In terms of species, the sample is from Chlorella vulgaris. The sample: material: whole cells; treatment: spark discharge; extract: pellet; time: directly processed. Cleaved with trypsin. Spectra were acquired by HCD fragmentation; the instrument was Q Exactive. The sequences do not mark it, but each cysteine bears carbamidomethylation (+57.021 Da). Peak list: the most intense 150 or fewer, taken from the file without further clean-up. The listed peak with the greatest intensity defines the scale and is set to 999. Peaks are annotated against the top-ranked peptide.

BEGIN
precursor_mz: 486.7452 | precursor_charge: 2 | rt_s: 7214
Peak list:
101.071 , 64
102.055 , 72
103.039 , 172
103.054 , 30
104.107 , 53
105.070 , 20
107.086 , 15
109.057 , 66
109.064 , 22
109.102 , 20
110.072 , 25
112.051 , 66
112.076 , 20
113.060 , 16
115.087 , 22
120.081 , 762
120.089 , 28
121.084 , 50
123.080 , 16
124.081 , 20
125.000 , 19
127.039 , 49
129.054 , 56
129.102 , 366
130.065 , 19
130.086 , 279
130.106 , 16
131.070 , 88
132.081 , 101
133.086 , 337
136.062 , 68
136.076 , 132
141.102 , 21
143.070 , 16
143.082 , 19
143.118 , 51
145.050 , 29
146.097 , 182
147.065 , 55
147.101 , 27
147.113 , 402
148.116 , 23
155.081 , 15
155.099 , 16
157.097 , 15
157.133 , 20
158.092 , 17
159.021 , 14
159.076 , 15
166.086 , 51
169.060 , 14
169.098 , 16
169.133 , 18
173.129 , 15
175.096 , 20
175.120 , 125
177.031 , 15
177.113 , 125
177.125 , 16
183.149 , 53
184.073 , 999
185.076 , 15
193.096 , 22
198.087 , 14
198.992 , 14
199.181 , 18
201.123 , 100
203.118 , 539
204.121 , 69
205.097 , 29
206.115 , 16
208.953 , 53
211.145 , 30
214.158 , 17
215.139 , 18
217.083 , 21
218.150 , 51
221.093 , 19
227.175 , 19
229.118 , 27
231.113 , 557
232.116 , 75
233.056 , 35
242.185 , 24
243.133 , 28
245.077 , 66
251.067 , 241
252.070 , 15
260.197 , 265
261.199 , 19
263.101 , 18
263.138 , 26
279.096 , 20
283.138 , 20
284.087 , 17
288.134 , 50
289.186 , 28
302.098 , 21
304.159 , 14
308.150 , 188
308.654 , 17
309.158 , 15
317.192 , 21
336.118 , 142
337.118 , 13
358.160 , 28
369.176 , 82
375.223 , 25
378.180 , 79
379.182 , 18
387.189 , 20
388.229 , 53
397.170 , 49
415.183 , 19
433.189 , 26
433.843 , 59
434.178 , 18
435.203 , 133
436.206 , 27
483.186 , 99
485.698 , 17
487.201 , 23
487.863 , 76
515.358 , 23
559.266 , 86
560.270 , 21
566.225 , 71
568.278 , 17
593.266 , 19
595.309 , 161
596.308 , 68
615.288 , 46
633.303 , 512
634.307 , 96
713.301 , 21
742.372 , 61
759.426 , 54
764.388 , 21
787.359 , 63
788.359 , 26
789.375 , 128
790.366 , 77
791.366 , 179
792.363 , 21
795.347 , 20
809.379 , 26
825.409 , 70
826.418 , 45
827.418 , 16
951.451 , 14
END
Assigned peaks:
- imm(F), 120.081
- imm(F) iso1, 121.084
- y1-H2O, 129.102
- y1-NH3, 130.086
- y1-H2O iso1, 130.106
- imm(Y), 136.076
- a1, 146.097
- a1 iso1, 147.101
- y1, 147.113
- y1 iso1, 148.116
- a2, 203.118
- a2 iso1, 204.121
- b2, 231.113
- b2 iso1, 232.116
- y2-H2O, 242.185
- y2, 260.197
- y2 iso1, 261.199
- internal GYD, 336.118
- internal GYD iso1, 337.118
- y3, 375.223
- b3, 378.180
- b3 iso1, 379.182
- b4, 435.203
- b4 iso1, 436.206
- internal FGYD, 483.186
- y5, 595.309
- y5 iso1, 596.308
- y6, 742.372
Possible identities:
1. [Delta:H(2)C(2)]-FGFGYDIK | fair
Observed mass: 971.476 Da